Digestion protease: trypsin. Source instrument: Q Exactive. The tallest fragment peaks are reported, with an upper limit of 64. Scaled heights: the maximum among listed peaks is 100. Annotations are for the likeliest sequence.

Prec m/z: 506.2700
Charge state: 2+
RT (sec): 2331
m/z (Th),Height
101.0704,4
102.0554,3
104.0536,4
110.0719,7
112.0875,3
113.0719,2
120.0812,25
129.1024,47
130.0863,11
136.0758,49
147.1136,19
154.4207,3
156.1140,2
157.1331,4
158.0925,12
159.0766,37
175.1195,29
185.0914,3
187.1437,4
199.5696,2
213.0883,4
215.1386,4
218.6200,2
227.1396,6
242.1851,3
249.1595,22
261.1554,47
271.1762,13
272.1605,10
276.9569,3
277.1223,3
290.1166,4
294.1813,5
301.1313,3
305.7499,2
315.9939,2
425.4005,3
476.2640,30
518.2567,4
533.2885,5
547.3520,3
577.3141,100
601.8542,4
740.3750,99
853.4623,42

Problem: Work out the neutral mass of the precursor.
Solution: 1010.525 Da, the result of (m/z minus 1.00728) times 2.

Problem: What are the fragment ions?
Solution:
Imm-M	104.0536
Imm-R-NH3	112.0875
Imm-Y	136.0758
y(1)-NH3	158.0925
b(2)	159.0766
y(1)	175.1195
y(2)-NH3	271.1762
b(3)	272.1605
internal-TGM	290.1166
y(4)	476.2640
b(5)-H2O	518.2567
y(5)	577.3141
y(6)	740.3750
y(7)	853.4623

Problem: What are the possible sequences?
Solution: SALYTGMIR (99%)

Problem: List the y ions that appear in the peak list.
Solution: y1, y4, y5, y6 and y7.

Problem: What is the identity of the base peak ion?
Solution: Peak m/z 577.3141 -> y(5): the last 5 residues (TGMIR), charge 1+.